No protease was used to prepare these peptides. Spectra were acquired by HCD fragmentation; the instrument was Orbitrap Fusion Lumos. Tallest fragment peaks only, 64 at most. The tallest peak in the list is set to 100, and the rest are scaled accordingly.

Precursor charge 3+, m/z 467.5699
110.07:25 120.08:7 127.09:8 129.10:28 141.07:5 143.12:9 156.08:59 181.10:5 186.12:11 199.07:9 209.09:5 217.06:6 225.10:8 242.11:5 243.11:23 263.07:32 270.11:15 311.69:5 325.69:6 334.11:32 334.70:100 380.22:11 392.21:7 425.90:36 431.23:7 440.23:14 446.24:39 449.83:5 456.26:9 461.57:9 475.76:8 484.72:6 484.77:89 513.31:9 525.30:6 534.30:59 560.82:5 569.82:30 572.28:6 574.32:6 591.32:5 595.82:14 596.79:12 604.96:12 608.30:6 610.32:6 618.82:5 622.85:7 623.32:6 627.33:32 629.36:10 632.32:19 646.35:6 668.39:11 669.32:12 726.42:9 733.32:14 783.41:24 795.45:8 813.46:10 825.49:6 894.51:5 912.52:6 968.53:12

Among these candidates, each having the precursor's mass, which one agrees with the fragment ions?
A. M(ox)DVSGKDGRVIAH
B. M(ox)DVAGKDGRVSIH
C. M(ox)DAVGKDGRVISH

The answer is C.

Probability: 99%
Identified fragments:
110.07 → immonium H
156.08 → y1
186.12 → int. GK
199.07 → b2-CH4SO
225.10 → y2-H2O
243.11 → y2
263.07 → b2
270.11 → b3-CH4SO
325.69 → y6-H2O²⁺
334.11 → b3
334.70 → y6²⁺
380.22 → y11³⁺
392.21 → y7²⁺
446.24 → parent-CH4SO³⁺
456.26 → y8²⁺
461.57 → parent-H2O³⁺
475.76 → y9-H2O²⁺
484.77 → y9²⁺
525.30 → y10-H2O²⁺
534.30 → y10²⁺
560.82 → y11-H2O²⁺
569.82 → y11²⁺
618.82 → y12-NH3²⁺
623.32 → b12²⁺
627.33 → y12²⁺
668.39 → y6
669.32 → b7-CH4SO
733.32 → b7
783.41 → y7
968.53 → y9